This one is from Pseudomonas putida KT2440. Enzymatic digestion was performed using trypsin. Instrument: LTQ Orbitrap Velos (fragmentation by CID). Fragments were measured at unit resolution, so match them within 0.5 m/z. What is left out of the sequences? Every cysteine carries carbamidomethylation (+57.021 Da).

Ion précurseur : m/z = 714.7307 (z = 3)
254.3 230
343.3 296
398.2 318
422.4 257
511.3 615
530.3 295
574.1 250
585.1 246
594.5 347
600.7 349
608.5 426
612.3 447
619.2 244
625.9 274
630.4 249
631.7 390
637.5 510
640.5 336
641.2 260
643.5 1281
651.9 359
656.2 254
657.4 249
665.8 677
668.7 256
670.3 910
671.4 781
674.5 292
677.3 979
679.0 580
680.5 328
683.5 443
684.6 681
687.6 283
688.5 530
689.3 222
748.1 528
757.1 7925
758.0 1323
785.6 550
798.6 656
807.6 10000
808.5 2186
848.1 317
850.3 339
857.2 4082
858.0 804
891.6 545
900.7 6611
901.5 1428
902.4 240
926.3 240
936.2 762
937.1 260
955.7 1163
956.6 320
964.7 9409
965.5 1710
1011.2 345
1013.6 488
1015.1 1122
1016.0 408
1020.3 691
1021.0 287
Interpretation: none found
Precursor neutral mass: 2141.170 Da